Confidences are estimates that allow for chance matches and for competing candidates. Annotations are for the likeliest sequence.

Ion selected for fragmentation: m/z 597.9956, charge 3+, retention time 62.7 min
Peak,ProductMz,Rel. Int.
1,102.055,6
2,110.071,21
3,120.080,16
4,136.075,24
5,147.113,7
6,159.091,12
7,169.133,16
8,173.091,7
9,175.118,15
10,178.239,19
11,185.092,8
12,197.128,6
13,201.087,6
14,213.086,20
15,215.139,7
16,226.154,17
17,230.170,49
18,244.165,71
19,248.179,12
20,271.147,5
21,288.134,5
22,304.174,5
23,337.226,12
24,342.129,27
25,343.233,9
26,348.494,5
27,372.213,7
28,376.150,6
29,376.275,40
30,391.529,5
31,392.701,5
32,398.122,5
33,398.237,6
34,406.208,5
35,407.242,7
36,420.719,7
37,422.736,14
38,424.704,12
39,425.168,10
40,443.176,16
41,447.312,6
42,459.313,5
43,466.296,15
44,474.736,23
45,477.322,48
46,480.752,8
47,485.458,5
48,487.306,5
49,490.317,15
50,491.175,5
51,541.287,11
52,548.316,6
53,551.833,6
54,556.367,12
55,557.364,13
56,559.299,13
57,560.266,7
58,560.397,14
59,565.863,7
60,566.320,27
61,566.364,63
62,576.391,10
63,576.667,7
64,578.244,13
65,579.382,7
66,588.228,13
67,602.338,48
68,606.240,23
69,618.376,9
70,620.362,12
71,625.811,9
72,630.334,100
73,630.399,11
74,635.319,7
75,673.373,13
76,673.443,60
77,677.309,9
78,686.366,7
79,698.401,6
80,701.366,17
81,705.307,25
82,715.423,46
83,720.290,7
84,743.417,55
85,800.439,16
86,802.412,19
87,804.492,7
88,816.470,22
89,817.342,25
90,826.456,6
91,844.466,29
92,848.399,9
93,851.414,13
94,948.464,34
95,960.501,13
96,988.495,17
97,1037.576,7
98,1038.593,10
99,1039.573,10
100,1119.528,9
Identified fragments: 376.275 [y_1 +K[+229.1629]]; 477.322 [y_2 +T]; 576.391 [y_3 +V]; 673.443 [y_4 +P]; 337.226 [y_4^2]; 201.087 [b_2 +AE]; 673.373 [b_4 +DK[+229.1629]]; 802.412 [b_5 +E]; 988.495 [b_6 +W]; 1119.528 [b_7 +M]; 560.266 [b_7^2]; 459.313 [y_2-18]; 392.701 [b_5-18^2]; 173.091 [a_2]; 960.501 [a_6]; 102.055 [imm E]; 159.091 [imm W]; 230.170 [cleaved tag]
Candidate: AEDK[+229.1629]EWMPVTK[+229.1629]
Confidence: very strong, 99%
Modifications: a TMT 6/10/11-plex tag on K4 and a TMT 6/10/11-plex tag on K11
Error: +0.4 ppm
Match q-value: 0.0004
From protein: Small ribosomal subunit protein uS5 (RPS2, A0ABI7WAC1)
Stretches of unproven order: A1-E2, D3-K4

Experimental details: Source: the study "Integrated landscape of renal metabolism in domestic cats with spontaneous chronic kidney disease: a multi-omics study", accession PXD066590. Sample: Felis catus. The sample: material: kidney cortex. The protease used was trypsin. Recorded on Orbitrap Fusion Lumos.